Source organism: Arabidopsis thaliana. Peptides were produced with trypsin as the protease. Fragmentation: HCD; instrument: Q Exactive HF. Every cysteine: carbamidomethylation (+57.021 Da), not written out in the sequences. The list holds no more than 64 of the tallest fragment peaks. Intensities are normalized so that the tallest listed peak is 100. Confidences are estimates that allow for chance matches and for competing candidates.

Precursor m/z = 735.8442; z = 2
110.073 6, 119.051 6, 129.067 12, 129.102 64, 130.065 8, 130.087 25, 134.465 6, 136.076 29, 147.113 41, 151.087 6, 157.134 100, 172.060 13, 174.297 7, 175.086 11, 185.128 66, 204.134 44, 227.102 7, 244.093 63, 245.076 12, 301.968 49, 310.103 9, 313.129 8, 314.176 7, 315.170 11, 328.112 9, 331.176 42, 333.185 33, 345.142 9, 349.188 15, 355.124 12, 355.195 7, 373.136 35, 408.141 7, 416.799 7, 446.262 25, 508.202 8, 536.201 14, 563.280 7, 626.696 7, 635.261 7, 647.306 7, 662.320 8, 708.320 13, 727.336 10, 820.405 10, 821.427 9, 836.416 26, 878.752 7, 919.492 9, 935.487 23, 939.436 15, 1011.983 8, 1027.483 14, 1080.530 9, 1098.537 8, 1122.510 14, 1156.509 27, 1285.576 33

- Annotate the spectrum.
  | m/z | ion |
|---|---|
| 129.102 | y1-H2O |
| 244.093 | b3 |
| 331.176 | y2-H2O |
| 147.113 | y1 |
| 373.136 | b4 |
| 136.076 | imm(Y) |
| 836.416 | y6 |
| 130.087 | y1-NH3 |
| 935.487 | y7 |
| 349.188 | y2 |
| 536.201 | b5 |
| 1122.510 | b10 |
| 708.320 | y5 |
| 355.124 | b4-H2O |
| 129.067 | b2 |
| 727.336 | precursor-NH3++ |
| 1080.530 | y8-H2O |
| 345.142 | a4 |
| 1098.537 | y8 |
| 508.202 | a5 |
| 408.141 | DEY internal |
| 635.261 | b6 |

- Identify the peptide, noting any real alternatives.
  AGDEYVKETEW[Oxidation]K (confidence 90%)

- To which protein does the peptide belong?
  AT5g51950/MSG15_3 (MSG15.3, Q94KD2), residues 135 to 146; it is shared, with other genes numbering 5.

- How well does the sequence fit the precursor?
  The calculated m/z is 735.8410, so the error is +4.4 ppm.

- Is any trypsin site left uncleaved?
  Total missed: 1 (after K7).